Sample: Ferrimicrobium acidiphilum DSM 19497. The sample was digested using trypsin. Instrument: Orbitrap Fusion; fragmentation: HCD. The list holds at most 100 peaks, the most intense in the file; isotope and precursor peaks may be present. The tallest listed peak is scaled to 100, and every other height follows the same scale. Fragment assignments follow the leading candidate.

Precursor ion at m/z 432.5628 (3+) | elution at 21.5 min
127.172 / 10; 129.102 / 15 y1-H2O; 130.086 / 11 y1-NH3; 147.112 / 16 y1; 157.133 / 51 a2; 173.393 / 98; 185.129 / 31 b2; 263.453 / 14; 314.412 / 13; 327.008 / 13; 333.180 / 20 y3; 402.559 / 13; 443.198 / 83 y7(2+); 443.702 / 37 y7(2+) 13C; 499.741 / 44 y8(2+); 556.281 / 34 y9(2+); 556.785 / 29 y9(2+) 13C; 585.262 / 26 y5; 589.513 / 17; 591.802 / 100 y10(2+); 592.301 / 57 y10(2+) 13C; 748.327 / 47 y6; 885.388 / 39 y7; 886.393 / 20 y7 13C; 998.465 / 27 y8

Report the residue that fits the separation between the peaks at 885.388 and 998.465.
Between the peaks lies a gap of 113.077, matching leucine or isoleucine (L/I), for which the residue mass is 113.084.

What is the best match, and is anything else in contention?
IALLHYHDGEK
ID confidence: confident

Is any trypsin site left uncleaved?
Count: 0.

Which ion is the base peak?
The ion y10(2+) accounts for m/z 591.802: the last 10 residues (ALLHYHDGEK), charge 2+.